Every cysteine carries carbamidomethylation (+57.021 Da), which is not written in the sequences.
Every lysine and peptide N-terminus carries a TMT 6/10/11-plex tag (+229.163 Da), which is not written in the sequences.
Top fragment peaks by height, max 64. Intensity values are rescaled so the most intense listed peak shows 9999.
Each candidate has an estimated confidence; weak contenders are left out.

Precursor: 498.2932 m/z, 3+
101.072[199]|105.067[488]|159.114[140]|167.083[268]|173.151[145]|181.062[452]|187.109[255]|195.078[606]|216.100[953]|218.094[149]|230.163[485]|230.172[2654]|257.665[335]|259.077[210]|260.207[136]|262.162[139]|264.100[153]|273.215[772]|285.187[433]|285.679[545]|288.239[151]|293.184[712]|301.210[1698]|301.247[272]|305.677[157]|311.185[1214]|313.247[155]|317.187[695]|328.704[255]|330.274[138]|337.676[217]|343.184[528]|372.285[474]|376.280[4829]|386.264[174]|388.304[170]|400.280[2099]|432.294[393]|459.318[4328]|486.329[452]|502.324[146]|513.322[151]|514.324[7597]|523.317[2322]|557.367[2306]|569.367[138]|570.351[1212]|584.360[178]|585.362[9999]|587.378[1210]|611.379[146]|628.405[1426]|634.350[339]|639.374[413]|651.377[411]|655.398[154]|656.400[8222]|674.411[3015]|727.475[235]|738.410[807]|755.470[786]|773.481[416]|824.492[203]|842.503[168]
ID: AVNAAVSQM[Oxidation]K, 99%
PTMs: oxidation on M9
Calculated mass: 1491.8485 Da
Share of listed intensity explained: 84%
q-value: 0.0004
Observed mass: 1491.858 Da
Peak assignments: imm. Q 101.072 | VS-CO internal 159.114 | VS internal 187.109 | SQ internal 216.100 | y2-CH4SO²⁺ 230.163 | intact tag 230.172 | y2²⁺ 262.162 | a1 273.215 | b1 301.210 | a2 372.285 | y1 376.280 | b2 400.280 | y2-CH4SO 459.318 | a3 486.329 | b3 514.324 | y2 523.317 | a4 557.367 | b4 585.362 | y3-CH4SO 587.378 | a5 628.405 | y3-NH3 634.350 | b5-NH3 639.374 | y3 651.377 | b5 656.400 | y4-CH4SO 674.411 | a6 727.475 | y4 738.410 | b6 755.470 | y5-CH4SO 773.481 | b7-H2O 824.492 | b7 842.503

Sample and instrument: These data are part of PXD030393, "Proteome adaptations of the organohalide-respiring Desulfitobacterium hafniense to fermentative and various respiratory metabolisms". The sample was sourced from Desulfitobacterium hafniense DCB-2. The protease used was trypsin. Precursors were fragmented using HCD; instrument: Orbitrap Fusion Lumos.